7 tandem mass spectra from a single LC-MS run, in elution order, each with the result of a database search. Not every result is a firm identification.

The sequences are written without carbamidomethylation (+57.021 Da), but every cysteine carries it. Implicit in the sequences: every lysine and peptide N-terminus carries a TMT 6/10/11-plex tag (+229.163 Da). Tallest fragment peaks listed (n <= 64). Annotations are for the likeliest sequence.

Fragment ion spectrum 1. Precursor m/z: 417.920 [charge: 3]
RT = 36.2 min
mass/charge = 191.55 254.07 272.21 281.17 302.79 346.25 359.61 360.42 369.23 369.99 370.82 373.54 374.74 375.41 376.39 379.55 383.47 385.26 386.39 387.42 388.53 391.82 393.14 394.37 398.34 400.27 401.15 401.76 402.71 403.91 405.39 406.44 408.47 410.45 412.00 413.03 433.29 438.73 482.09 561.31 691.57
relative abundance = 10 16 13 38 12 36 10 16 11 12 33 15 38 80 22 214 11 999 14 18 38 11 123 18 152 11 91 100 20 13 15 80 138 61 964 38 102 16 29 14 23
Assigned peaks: -
Suggested sequence: no peptide assigned

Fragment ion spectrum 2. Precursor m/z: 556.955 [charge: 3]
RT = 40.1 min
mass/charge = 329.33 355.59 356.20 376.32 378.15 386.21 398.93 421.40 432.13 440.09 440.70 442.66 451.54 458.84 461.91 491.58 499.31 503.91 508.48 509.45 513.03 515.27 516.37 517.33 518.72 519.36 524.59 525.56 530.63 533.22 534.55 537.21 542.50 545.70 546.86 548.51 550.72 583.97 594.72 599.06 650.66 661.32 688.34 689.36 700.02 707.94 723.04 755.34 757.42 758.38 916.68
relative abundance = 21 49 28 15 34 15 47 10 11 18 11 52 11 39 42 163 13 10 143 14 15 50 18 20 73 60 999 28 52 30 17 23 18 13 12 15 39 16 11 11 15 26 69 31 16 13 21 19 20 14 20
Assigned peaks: -
Suggested sequence: unassigned

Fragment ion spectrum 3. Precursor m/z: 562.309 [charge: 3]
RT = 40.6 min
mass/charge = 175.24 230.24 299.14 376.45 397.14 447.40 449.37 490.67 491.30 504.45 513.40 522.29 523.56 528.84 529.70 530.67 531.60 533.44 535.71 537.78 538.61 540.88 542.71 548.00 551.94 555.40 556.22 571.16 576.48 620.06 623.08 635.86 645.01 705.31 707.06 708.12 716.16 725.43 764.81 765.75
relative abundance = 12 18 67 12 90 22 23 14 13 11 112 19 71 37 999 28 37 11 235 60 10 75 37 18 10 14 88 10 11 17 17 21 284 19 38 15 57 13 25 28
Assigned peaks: y2+ +AK = 447.40 | y7++ = 645.01 | b1+ +S(ph) = 397.14 | y7-H2O++ = 635.86 | prec-H3PO4+++ = 529.70 | prec-H2O+++ = 556.22
Suggested sequence: S(ph)PEKEEAK - likely

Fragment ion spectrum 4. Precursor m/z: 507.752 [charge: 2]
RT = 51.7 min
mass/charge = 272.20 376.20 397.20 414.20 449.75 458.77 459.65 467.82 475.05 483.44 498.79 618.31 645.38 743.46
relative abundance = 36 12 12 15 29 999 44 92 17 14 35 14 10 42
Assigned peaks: y2+ +PR = 272.20 | b5+ = 743.46 | y5-H3PO4+ = 483.44 | b5-H3PO4+ = 645.38 | prec-H3PO4++ = 458.77 | prec-H2O++ = 498.79
Suggested sequence: FGS(ph)AAPR - likely

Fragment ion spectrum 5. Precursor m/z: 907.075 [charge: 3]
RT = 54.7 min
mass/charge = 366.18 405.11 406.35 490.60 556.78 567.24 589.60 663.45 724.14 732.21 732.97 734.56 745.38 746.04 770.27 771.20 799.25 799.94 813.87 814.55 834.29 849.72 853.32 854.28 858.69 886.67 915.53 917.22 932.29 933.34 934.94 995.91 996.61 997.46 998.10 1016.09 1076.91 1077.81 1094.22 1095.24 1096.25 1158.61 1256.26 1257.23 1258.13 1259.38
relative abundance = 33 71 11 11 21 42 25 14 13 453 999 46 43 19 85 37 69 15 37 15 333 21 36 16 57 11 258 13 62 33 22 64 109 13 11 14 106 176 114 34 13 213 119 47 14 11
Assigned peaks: -
Suggested sequence: no reliable match

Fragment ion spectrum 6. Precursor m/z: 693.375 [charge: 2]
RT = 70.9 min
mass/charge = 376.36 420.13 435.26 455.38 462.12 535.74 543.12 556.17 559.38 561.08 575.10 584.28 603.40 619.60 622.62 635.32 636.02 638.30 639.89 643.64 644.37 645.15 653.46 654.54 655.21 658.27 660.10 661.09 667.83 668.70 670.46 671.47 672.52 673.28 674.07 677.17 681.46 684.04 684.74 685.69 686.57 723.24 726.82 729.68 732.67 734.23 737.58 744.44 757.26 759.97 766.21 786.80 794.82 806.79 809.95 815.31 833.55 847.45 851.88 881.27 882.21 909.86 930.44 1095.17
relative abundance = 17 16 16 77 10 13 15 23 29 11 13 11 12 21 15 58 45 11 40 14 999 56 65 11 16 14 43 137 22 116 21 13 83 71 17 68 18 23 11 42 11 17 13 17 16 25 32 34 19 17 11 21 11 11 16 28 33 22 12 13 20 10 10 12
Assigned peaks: -
Suggested sequence: unknown

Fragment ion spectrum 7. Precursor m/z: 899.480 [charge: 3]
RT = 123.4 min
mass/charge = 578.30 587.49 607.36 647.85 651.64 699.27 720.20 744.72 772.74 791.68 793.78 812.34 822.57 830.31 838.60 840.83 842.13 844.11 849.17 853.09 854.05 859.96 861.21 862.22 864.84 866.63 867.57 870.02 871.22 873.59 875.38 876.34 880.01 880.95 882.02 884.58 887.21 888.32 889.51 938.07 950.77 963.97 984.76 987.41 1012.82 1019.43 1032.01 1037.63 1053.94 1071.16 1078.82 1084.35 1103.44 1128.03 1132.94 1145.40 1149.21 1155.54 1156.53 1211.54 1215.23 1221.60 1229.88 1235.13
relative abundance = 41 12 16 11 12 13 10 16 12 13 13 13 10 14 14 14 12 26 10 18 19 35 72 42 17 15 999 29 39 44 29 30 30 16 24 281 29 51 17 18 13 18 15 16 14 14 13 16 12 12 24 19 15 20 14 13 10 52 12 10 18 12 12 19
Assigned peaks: -
Suggested sequence: not identified

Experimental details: Material from Mus musculus was analysed. The study asks how striatal RasGRP1 contributes to L-DOPA-induced dyskinesia in a 6-hydroxydopamine lesioned mouse model of Parkinson disease. Striatum from wild type and RasGRP1 knockout mice treated with L-DOPA was analysed by TMT-labelled phosphoproteomics, with both genotypes multiplexed in each plex. Digestion enzyme: trypsin. MS instrument: Orbitrap Fusion | fragmentation: CID. Fragment masses are of low resolution, good to about 0.5 m/z.